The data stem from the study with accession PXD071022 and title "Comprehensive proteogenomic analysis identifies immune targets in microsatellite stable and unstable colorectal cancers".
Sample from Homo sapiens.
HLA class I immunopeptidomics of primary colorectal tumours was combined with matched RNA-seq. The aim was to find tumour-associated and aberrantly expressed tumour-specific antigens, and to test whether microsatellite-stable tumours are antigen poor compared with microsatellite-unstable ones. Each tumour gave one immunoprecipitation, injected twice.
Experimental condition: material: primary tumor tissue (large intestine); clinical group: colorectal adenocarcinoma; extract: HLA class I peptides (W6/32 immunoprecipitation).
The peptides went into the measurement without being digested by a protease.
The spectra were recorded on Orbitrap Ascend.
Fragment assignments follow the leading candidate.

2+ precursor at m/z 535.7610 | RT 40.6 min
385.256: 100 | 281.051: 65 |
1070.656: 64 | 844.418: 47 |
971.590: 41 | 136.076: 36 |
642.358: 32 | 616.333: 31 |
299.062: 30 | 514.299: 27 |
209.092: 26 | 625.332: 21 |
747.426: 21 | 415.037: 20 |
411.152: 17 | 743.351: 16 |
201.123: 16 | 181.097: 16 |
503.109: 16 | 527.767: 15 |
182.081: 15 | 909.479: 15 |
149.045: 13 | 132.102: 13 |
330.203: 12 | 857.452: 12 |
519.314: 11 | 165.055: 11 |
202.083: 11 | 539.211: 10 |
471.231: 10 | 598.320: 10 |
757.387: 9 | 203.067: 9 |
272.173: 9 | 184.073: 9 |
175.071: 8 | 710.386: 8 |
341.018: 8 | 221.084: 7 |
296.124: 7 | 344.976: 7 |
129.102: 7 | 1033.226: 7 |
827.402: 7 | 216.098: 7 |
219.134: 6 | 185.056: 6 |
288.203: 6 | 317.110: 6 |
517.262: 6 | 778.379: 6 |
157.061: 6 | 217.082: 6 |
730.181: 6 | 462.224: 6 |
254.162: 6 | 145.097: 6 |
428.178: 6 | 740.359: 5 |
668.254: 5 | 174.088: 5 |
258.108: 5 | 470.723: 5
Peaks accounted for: 132.102 [y1]; 288.203 [y2]; 385.256 [y3]; 514.299 [y4]; 642.358 [y5]; 757.387 [y6]; 844.418 [y7]; 625.332 [y5-NH3]; 740.359 [y6-NH3]; 209.092 [b2-H2O]; 296.124 [b3-H2O]; 411.152 [b4-H2O]; 539.211 [b5-H2O]; 668.254 [b6-H2O]; 428.178 [internal-PSDQ]
Shortlist:
- EPSDQEPRL (99%)
Modified residues: none; Precursor mass error: +3.2 ppm; Intensity explained: 33%; Bonds covered: 7 of 8; Protein: UBX domain-containing protein 10 (UBXN10, Q96LJ8); Protein positions: 191-199